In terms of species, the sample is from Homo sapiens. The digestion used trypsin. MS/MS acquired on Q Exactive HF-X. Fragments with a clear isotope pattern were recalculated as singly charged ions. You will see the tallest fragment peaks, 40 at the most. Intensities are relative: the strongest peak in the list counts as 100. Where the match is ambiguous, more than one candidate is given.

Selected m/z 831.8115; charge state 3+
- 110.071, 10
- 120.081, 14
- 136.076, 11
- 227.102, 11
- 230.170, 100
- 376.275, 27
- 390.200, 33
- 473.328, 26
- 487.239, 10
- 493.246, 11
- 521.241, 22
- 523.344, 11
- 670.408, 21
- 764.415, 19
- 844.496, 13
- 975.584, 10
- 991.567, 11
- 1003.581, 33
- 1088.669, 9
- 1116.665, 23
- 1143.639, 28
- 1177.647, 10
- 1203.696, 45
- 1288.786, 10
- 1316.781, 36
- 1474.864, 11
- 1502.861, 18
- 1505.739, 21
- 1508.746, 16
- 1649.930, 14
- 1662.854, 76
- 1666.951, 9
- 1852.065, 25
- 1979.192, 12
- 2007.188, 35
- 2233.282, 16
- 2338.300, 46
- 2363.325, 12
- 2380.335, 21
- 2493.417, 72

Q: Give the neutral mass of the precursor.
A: Take the m/z, subtract 1.00728, multiply what remains by 3, and you get 2492.413 Da.

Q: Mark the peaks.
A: y4 (487.239) | y5 (844.496) | y6 (991.567) | y7 (1177.647) | b5 (1003.581) | b6 (1116.665) | b7 (1203.696) | b8 (1316.781) | b9 (1502.861) | b10 (1649.930) | b11 (2007.188) | b13 (2233.282) | a5 (975.584) | a6 (1088.669) | a8 (1288.786) | a9 (1474.864) | a11 (1979.192) | parent (2493.417) | F immonium (120.081) | intact tag (230.170)

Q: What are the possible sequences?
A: [+229.1629]-SAEK[+229.1629]EISLWFK[+229.1629]PEEL (near certain)

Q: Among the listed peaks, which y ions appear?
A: y4, y5, y6 and y7.

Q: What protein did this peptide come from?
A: Nucleoside diphosphate kinase B (NME2, P22392), residues 125 to 139.